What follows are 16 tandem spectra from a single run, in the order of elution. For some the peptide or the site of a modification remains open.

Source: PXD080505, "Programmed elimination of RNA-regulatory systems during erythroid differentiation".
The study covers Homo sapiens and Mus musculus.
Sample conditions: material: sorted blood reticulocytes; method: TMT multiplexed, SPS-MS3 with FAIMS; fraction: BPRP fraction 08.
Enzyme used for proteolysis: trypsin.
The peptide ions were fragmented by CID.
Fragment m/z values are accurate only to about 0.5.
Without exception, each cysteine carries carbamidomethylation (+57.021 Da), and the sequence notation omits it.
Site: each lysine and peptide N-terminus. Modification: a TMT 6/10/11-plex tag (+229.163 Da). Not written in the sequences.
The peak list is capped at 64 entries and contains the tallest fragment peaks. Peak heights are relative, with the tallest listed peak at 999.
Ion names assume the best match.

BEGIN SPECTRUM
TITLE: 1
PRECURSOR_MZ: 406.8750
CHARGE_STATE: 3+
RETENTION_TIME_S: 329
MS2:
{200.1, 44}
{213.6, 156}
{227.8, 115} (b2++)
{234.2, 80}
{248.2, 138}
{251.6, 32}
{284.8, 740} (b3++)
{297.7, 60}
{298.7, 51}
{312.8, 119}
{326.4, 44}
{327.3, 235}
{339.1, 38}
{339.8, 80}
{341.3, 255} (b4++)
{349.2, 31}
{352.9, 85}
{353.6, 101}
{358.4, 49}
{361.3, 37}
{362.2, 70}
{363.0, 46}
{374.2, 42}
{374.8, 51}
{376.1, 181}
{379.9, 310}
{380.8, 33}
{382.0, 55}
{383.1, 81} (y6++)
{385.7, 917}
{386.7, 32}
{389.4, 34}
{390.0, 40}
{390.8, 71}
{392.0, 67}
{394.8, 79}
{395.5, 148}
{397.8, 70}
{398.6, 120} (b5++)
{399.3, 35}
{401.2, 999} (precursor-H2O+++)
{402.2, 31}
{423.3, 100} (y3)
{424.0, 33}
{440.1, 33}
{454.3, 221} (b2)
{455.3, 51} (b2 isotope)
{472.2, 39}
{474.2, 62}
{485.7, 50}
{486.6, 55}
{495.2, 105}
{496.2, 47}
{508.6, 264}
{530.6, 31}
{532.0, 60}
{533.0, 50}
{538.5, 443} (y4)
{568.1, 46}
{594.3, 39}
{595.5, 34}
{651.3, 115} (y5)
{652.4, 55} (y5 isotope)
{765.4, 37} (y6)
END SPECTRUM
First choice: SHNLDM(ox)TR
Estimated confidence: highly likely
Could also be: n/a
Order not fixed by the main ion series: S1-H2, M6-R8

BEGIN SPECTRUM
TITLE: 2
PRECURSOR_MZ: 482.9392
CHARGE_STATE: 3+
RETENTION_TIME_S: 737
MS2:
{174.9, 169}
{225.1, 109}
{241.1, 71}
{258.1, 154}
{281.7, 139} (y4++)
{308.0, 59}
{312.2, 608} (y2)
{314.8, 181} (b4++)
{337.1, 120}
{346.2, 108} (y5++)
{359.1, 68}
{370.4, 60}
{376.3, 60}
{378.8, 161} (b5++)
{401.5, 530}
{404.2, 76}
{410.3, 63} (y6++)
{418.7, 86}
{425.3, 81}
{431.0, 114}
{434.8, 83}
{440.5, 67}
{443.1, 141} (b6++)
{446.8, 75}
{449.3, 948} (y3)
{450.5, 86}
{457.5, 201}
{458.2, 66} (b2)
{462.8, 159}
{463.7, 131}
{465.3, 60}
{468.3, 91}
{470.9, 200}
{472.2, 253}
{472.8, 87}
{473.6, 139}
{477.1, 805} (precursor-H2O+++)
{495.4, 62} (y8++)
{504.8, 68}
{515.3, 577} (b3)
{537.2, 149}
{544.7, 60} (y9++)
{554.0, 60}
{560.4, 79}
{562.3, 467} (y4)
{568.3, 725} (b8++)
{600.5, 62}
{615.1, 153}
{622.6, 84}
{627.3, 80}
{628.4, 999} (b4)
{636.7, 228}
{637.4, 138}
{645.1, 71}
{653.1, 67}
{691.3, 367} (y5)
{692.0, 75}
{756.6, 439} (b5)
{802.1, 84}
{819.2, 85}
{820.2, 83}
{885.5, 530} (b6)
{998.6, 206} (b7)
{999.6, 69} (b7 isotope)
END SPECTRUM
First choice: EVGIQEIHHR
Estimated confidence: almost certain
Could also be: n/a
Order not fixed by the main ion series: H9-R10

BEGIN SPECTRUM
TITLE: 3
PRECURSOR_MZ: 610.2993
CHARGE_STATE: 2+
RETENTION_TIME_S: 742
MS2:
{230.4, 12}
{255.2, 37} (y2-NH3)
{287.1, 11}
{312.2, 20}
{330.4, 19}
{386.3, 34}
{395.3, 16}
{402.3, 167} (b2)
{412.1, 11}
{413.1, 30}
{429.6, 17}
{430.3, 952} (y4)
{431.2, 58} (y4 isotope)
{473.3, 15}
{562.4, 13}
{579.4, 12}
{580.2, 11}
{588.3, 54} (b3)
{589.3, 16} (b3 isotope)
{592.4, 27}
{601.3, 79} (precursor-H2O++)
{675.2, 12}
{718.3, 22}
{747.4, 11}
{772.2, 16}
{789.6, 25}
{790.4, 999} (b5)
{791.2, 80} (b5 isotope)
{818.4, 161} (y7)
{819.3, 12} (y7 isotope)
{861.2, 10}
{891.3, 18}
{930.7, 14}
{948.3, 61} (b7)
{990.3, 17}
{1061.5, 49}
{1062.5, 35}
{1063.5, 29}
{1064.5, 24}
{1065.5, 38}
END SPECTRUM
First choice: GDWSDTGPR
Estimated confidence: almost certain
Could also be: n/a
Order not fixed by the main ion series: G1-D2, S4-D5, T6-G7, P8-R9

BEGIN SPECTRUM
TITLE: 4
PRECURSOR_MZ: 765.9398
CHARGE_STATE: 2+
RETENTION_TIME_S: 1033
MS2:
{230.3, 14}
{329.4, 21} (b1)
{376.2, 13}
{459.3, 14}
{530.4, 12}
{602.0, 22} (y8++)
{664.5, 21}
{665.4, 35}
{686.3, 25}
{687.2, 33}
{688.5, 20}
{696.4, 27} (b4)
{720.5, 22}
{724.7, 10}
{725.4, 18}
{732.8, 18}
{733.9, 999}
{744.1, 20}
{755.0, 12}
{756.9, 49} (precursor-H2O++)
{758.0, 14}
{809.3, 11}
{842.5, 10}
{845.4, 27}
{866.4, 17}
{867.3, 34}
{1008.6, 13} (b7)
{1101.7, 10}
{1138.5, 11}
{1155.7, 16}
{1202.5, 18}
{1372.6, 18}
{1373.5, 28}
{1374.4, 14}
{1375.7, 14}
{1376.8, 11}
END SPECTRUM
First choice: VTHELQAM(ox)K
Estimated confidence: highly likely
Could also be: n/a
Order not fixed by the main ion series: T2-E4, L5-A7, M8-K9

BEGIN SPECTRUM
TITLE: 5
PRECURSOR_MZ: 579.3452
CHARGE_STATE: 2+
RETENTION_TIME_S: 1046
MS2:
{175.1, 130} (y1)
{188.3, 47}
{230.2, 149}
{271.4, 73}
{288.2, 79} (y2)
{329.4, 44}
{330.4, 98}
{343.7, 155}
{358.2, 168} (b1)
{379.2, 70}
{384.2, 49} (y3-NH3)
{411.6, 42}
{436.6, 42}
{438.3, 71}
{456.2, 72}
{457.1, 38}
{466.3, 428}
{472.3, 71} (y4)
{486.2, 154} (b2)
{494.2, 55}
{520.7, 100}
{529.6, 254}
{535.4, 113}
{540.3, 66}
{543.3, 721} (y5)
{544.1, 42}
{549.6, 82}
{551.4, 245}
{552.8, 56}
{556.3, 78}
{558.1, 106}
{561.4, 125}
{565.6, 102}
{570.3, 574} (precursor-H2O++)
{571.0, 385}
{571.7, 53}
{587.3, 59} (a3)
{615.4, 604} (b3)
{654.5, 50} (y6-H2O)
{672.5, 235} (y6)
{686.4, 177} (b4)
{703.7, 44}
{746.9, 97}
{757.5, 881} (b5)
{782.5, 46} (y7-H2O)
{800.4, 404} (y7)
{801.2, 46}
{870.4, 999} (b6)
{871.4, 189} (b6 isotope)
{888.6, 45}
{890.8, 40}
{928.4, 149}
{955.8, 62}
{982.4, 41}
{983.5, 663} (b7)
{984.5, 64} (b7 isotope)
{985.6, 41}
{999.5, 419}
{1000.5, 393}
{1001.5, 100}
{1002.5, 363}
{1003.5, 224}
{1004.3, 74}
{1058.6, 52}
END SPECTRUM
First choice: QQEAALIR
Estimated confidence: almost certain
Could also be: n/a
Order not fixed by the main ion series: none

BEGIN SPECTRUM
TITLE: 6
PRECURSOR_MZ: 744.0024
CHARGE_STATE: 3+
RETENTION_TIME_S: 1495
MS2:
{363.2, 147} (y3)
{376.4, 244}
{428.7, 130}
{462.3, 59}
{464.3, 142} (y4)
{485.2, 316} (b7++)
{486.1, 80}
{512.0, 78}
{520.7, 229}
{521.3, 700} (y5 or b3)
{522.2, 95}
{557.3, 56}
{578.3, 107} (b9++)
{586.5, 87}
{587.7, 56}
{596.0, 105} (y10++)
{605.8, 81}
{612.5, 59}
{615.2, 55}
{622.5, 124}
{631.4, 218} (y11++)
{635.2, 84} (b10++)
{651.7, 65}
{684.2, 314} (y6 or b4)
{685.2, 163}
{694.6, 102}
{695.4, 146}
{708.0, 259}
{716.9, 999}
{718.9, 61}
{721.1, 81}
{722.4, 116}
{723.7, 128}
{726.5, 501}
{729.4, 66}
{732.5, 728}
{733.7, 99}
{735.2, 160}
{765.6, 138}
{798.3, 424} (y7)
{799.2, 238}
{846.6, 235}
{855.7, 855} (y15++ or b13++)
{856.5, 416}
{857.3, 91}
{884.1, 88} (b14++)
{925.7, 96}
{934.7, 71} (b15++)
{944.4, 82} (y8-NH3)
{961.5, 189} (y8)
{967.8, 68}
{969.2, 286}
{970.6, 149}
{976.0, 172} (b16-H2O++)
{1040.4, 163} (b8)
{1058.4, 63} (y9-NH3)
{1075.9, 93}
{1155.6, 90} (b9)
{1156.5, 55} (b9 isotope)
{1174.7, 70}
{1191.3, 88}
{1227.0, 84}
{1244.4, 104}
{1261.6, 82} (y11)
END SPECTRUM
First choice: GSM(ox)YDGLADNYNYGTTSR
Estimated confidence: almost certain
Could also be: n/a
Order not fixed by the main ion series: G1-L7, N12-G14, T16-R18

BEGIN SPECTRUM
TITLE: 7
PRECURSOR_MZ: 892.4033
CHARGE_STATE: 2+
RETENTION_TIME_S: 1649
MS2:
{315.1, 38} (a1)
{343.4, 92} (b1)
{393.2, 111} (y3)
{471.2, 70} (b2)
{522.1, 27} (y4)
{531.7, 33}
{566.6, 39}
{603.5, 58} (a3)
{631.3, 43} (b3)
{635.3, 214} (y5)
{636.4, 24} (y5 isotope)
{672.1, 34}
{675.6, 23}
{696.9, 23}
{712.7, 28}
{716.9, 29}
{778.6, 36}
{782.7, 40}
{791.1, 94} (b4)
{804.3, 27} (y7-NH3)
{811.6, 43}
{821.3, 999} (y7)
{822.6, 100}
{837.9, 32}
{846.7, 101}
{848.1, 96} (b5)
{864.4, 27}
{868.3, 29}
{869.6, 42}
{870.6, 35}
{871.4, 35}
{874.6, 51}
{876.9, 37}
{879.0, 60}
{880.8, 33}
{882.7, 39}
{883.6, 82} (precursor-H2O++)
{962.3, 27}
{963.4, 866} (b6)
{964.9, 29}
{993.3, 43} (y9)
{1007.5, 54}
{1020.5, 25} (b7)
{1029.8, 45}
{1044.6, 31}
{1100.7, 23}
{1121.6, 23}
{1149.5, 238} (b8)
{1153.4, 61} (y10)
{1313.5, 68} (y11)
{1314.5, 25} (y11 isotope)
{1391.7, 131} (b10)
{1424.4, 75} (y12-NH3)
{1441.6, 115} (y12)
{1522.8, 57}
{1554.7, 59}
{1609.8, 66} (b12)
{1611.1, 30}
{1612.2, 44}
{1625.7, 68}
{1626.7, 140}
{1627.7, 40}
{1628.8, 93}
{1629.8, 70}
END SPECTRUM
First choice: LQCCGDGELEMSR
Estimated confidence: almost certain
Could also be: n/a
Order not fixed by the main ion series: M11-S12

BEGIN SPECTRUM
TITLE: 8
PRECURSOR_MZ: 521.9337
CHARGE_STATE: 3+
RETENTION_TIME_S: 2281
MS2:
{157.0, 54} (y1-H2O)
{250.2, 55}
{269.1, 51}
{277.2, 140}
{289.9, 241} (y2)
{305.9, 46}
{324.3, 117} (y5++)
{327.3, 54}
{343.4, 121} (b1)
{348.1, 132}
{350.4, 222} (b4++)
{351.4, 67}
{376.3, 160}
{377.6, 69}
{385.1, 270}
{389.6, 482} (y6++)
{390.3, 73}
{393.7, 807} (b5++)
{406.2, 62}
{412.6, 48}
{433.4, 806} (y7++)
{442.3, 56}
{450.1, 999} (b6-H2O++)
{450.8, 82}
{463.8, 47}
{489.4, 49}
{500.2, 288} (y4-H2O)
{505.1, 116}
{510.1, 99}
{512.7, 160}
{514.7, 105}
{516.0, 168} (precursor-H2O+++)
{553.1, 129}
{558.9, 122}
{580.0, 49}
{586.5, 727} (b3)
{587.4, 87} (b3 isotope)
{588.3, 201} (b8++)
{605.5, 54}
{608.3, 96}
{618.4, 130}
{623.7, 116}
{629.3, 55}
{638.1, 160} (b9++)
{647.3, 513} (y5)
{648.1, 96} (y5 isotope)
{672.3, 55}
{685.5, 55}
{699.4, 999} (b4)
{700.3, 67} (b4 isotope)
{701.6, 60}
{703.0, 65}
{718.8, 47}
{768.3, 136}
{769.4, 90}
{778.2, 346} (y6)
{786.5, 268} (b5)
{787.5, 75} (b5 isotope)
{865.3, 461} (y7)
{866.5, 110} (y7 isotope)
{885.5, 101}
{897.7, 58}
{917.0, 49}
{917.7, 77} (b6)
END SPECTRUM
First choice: IDQISMEEVDR
Estimated confidence: almost certain
Could also be: n/a
Order not fixed by the main ion series: D2-Q3, D10-R11

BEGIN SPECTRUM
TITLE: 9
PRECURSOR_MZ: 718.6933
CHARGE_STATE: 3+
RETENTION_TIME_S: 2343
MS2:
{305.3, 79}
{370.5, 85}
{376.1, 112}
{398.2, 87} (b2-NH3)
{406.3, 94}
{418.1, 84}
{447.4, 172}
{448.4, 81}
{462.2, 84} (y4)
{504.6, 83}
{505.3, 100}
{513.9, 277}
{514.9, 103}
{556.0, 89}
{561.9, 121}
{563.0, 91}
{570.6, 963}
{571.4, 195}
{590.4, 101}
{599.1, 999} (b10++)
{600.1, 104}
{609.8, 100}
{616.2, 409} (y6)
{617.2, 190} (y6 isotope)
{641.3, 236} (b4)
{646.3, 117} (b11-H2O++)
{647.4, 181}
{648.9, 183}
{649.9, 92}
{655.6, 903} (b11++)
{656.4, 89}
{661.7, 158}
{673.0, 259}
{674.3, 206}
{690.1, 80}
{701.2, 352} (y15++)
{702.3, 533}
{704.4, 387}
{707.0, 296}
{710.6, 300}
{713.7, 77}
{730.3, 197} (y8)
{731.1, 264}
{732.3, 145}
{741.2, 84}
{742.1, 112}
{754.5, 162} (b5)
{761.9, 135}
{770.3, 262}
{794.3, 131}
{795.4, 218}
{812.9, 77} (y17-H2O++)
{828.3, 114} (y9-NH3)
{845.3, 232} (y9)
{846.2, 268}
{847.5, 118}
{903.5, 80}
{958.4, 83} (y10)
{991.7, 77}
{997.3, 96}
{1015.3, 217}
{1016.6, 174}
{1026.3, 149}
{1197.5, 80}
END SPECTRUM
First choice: QGPELGSQLGLDGGPGDGDR
Estimated confidence: almost certain
Could also be: n/a
Order not fixed by the main ion series: Q1-E4, G6-G10, P15-G16, D17-R20

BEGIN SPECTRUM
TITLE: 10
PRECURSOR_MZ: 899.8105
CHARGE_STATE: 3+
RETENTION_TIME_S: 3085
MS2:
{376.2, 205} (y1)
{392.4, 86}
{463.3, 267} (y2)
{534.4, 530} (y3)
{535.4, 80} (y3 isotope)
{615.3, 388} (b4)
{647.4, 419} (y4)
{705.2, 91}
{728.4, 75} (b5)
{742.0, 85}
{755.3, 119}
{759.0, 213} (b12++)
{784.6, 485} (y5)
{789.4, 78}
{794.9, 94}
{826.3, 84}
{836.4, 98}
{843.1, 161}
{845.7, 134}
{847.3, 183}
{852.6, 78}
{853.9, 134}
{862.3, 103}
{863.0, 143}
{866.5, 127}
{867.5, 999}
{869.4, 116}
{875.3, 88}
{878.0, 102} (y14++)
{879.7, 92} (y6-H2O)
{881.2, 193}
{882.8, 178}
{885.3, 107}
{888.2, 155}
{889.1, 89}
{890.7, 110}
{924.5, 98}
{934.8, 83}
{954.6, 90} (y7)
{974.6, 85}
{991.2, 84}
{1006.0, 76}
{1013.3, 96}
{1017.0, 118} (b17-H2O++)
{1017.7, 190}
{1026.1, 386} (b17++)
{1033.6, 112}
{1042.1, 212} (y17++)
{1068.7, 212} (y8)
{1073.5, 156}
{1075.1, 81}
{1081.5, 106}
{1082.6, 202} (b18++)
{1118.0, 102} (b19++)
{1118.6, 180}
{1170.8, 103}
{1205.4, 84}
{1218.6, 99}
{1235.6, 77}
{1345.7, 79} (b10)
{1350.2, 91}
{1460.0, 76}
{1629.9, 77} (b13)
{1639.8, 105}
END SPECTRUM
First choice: NGVDINTCNQNGLNGLHLASK
Estimated confidence: almost certain
Could also be: n/a
Order not fixed by the main ion series: N1-D4, N6-T7, C8-Q10, N11-G12, G15-L16

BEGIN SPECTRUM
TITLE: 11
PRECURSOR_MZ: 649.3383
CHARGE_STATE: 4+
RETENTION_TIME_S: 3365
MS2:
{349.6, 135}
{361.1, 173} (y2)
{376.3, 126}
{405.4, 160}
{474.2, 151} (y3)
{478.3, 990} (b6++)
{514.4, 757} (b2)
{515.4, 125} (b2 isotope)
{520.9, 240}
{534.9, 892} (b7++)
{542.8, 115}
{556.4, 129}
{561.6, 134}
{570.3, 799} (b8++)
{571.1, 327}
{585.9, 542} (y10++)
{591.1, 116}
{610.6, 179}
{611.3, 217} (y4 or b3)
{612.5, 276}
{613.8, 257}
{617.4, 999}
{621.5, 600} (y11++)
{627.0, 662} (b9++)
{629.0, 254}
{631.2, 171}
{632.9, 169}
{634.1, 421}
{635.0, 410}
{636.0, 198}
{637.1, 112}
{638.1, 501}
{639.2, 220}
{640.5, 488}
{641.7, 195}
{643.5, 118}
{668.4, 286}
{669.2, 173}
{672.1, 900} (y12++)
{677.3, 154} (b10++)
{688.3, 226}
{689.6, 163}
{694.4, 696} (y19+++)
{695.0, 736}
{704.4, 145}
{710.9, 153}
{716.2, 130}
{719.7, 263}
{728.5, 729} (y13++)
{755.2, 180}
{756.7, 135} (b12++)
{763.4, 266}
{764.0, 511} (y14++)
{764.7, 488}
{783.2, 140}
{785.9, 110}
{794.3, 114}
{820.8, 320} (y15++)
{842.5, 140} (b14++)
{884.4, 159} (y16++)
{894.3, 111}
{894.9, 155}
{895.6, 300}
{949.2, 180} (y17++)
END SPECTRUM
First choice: FHPSEQLALTASGDQTAHIWR
Estimated confidence: almost certain
Could also be: n/a
Order not fixed by the main ion series: F1-H2, P3-S4, G13-D14, Q15-H18, W20-R21

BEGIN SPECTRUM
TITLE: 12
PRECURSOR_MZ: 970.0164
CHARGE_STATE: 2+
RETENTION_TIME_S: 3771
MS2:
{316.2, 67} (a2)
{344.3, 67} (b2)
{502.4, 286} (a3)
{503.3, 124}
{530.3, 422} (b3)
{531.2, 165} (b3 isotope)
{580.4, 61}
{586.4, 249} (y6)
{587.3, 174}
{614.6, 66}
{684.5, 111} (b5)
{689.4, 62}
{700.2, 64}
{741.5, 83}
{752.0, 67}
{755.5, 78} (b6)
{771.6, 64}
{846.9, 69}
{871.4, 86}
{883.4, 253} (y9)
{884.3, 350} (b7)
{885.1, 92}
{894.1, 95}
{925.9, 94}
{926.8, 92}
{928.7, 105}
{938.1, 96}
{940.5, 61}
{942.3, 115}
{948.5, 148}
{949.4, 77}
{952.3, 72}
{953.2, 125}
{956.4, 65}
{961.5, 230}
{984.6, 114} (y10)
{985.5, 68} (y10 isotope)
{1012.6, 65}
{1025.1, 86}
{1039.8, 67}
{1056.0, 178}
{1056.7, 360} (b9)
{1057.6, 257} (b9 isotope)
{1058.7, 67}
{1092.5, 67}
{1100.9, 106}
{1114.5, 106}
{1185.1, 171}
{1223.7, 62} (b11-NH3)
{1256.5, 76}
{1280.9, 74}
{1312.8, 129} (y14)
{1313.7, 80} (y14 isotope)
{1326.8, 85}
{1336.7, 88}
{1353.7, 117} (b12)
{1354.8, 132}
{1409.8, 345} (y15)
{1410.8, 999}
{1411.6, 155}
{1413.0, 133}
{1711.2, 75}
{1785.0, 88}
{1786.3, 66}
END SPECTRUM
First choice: GGWPGAEATPSLPLGGSR
Estimated confidence: almost certain
Could also be: n/a
Order not fixed by the main ion series: G1-G2, P10-L12, P13-R18

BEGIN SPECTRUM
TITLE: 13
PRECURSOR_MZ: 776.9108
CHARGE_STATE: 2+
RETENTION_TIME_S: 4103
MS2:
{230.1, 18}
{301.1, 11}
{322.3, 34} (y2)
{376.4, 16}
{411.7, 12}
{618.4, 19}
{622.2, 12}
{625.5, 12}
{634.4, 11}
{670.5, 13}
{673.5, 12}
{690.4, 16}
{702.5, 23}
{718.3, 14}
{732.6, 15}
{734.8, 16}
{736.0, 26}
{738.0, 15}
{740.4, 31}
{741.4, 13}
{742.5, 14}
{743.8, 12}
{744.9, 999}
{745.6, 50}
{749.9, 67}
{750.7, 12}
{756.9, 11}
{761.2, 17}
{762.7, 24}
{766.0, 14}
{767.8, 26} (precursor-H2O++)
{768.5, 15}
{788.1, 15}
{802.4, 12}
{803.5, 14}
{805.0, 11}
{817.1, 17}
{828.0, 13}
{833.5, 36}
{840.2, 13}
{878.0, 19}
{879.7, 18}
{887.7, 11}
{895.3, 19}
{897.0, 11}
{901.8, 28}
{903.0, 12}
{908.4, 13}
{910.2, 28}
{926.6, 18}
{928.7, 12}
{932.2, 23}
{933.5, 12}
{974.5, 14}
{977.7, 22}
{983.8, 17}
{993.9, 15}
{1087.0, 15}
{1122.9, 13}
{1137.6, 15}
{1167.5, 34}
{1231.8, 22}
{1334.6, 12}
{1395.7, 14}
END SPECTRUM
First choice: AM(ox)VQQWLEFR
Estimated confidence: highly likely
Could also be: n/a
Order not fixed by the main ion series: A1-E8, F9-R10

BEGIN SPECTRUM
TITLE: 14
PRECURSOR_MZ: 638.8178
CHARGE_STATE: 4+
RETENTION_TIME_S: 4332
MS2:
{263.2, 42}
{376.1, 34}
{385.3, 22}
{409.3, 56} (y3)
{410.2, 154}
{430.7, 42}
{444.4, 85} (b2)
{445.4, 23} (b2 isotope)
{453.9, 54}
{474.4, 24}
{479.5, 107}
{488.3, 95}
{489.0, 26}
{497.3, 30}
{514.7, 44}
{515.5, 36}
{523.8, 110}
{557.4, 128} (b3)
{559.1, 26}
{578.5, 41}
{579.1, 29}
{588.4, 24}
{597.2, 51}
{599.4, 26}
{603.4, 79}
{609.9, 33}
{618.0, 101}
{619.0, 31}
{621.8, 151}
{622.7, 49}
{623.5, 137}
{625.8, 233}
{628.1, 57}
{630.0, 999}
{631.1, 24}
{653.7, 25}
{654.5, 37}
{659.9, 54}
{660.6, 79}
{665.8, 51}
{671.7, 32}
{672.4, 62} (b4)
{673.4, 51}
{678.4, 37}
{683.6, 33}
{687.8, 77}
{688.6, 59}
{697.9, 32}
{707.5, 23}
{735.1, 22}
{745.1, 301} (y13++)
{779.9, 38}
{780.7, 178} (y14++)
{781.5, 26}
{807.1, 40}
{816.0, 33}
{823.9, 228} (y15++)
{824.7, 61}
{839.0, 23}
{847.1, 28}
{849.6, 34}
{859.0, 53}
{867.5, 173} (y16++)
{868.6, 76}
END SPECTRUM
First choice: TIIDM(ox)SSANGVDYVIMGMPHR
Estimated confidence: almost certain
Could also be: n/a
Order not fixed by the main ion series: T1-I2, N9-M18, P19-R21

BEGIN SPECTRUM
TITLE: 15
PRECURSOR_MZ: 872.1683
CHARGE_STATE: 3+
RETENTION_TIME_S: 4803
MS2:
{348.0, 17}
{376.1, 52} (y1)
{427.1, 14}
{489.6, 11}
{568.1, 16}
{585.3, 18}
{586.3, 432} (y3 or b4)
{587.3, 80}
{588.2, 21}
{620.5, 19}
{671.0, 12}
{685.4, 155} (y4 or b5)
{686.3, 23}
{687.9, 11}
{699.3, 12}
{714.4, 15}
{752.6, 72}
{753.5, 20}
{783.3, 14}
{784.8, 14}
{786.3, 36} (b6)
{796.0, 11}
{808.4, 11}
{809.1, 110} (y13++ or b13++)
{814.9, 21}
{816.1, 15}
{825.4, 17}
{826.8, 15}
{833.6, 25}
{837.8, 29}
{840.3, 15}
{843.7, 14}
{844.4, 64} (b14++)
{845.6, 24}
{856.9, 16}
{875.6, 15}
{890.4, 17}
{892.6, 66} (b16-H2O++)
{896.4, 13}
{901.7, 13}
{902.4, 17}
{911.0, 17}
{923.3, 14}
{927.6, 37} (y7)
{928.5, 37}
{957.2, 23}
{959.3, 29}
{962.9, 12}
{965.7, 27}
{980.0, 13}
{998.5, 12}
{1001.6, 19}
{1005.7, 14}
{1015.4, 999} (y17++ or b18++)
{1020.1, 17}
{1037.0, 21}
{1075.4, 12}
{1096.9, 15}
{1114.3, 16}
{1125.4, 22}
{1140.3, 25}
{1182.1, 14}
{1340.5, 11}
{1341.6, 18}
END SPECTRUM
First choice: VGTVVTPDNDIYIAGGQVPLK
Estimated confidence: highly likely
Could also be: n/a
Order not fixed by the main ion series: V1-T6, P7-A14, G15-L20

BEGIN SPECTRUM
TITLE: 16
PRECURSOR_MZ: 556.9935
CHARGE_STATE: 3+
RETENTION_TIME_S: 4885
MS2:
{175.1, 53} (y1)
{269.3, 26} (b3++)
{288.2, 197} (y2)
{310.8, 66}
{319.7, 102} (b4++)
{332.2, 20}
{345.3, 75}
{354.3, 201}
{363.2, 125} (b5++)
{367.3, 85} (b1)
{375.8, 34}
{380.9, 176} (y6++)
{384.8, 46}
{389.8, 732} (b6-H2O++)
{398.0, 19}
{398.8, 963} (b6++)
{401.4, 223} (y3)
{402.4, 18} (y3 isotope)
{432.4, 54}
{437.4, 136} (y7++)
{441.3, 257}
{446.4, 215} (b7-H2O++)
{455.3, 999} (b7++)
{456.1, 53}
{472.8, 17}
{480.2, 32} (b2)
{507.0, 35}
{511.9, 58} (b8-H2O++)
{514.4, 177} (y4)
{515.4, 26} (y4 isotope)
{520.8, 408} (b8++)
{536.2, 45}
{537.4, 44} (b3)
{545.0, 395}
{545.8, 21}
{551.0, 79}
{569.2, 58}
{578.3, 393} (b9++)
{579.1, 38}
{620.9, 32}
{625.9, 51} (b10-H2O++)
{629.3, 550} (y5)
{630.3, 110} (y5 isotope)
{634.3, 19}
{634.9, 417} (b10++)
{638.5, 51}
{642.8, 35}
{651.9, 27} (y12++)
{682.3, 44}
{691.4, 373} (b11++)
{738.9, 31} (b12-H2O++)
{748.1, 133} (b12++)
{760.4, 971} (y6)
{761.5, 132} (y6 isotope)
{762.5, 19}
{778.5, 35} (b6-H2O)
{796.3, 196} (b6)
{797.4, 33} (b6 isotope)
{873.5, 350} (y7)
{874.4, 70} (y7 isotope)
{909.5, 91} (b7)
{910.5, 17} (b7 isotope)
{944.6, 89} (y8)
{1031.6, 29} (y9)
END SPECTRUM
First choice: HIGTSAIMDLLLR
Estimated confidence: more likely than not
Could also be: HIGTSALMDLLLR (less likely)